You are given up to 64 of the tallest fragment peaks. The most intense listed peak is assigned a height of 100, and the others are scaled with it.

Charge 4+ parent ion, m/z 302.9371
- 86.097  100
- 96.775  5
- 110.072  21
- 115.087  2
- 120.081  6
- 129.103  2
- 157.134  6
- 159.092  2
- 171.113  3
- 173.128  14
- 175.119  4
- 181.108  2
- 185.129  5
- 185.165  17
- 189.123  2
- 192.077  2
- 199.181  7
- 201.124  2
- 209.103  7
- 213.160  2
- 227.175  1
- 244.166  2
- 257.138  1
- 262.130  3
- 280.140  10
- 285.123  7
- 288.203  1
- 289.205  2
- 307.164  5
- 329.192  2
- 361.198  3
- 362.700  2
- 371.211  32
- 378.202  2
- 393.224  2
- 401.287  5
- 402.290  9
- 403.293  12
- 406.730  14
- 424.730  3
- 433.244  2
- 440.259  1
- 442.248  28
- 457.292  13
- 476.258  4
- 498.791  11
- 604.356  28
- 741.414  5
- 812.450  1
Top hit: VILAAHFGRPK
Reliability: 50%
Other candidates: VLLAAHFGRPK (confidence 50%)
I/L variants: identical fragment masses.
Precursor neutral mass: 1207.719 Da
Peaks accounted for (top candidate): 86.097 = imm. L/I, 110.072 = imm. H, 120.081 = imm. F, 129.103 = y1-H2O, 157.134 = internal-LA-CO, 181.108 = internal-AH-CO, 185.129 = internal-LA, 185.165 = a2, 199.181 = internal-IL-CO, 209.103 = internal-AH, 213.160 = b2, 227.175 = internal-IL, 244.166 = y2, 280.140 = internal-AAH, 361.198 = internal-FGR, 362.700 = y6-NH3^2+, 371.211 = y6^2+, 393.224 = internal-LAAH, 406.730 = y7^2+, 440.259 = y4-NH3, 442.248 = y8^2+, 457.292 = y4, 498.791 = y9^2+, 604.356 = y5, 741.414 = y6, 812.450 = y7

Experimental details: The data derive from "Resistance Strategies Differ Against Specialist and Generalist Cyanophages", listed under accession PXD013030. Sample details: organism: Synechococcus; treatment: cyanophage infection. The protease here was trypsin. The mass spectrometer used was Q Exactive, with HCD as the fragmentation method.